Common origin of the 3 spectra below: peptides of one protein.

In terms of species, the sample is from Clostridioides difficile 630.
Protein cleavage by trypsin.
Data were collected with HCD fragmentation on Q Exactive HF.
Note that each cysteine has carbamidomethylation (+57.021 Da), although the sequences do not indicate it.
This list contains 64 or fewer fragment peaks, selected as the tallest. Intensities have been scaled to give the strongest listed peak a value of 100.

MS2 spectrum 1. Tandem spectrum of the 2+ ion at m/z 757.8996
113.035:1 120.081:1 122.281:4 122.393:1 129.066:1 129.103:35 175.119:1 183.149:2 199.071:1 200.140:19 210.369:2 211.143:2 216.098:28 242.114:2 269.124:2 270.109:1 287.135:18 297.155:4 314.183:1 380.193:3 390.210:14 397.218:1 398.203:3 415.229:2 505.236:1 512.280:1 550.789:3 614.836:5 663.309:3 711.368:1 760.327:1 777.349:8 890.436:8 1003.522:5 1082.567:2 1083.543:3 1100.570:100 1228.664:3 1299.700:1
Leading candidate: TNAKPIINSADAGSR
Probability: 99%
Matched peaks: 1100.570: y11; 216.098: b2; 200.140: int(AK); 287.135: b3; 390.210: y4; 890.436: y9; 777.349: y8; 614.836: y12²⁺; 1003.522: y10; 1083.543: y11-NH3; 1228.664: y12; 398.203: b4-NH3; 663.309: y7; 550.789: y11²⁺; 211.143: int(PI); 183.149: int(PI-CO); 1082.567: y11-H2O; 269.124: b3-H2O; 415.229: b4; 175.119: y1; 397.218: b4-H2O; 129.066: int(AG); 505.236: y5; 512.280: b5; 270.109: b3-NH3; 1299.700: y13; 314.183: int(NAK); 760.327: y8-NH3; 199.071: b2-NH3

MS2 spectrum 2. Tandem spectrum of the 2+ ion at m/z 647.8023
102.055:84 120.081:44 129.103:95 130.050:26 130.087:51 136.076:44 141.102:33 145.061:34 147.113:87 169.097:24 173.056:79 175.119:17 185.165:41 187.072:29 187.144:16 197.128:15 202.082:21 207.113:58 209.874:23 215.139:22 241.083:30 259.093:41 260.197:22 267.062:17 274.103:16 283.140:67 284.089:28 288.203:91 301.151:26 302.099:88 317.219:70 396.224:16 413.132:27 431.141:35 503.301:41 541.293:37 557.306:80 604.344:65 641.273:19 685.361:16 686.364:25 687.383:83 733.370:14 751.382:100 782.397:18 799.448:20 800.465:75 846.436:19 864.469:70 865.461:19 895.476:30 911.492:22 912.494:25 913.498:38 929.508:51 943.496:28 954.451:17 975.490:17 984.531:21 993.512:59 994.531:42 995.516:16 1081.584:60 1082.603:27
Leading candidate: DGEEIM[Oxidation]TWGIK
Probability: 99%
Matched peaks: 751.382: y6; 129.103: y1-H2O; 302.099: b3; 147.113: y1; 102.055: immonium E; 687.383: y6-CH4SO; 173.056: b2; 800.465: y7-CH4SO; 317.219: y3; 864.469: y7; 604.344: y5; 993.512: y8; 929.508: y8-CH4SO; 130.087: y1-NH3; 503.301: y4; 431.141: b4; 145.061: a2; 284.089: b3-H2O; 413.132: b4-H2O; 260.197: y2; 975.490: y8-H2O; 274.103: a3; 733.370: y6-H2O

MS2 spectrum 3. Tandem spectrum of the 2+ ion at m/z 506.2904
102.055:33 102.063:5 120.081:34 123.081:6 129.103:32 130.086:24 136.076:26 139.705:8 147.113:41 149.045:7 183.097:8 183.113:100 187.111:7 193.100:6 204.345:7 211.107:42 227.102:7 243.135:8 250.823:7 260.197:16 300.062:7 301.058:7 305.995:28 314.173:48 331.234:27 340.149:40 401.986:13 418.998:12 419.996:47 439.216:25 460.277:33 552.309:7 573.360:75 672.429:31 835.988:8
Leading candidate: [Gln->pyro-Glu]-QVEVLEAIK
Probability: 99%
Matched peaks: 183.113: a2; 573.360: y5; 314.173: int(LEA); 211.107: b2; 147.113: y1; 340.149: b3; 460.277: y4; 102.055: immonium E; 129.103: y1-H2O; 672.429: y6; 331.234: y3; 439.216: b4; 130.086: y1-NH3; 260.197: y2; 243.135: int(LE); 193.100: b2-H2O

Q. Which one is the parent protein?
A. Bifunctional carbon monoxide dehydrogenase/acetyl-CoA synthase, methyltransferase subunit (CD630_07270, Q189S6).

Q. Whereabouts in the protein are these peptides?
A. DGEEIMTWGIK (55-65), TNAKPIINSADAGSR (96-110), QVEVLEAIK (177-185).

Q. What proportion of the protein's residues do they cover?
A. The peptides cover 35 of the 268 residues, i.e. 13%.